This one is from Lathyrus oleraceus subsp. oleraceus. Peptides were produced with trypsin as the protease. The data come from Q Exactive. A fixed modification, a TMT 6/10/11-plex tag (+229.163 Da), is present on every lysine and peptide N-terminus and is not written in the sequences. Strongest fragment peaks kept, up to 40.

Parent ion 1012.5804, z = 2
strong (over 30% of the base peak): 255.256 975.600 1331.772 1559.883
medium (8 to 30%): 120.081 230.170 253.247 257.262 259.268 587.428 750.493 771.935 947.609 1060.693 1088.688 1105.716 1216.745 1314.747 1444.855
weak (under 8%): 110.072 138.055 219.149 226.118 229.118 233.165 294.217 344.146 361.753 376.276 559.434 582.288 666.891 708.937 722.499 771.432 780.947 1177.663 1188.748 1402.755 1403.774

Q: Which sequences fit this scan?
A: KYPQLQDLDLFVS
Match probability: 99%

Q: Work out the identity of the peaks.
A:
120.081 → immonium F
226.118 → int(PQ)
229.118 → int(DL)
230.170 → intact tag
344.146 → int(DLD)
559.434 → a1
582.288 → int(PQLQD)
587.428 → b1
722.499 → a2
750.493 → b2
771.432 → b9-H2O++
771.935 → b9-NH3++
947.609 → a4
975.600 → b4
1060.693 → a5
1088.688 → b5
1188.748 → a6
1216.745 → b6
1314.747 → b7-NH3
1331.772 → b7
1444.855 → b8
1559.883 → b9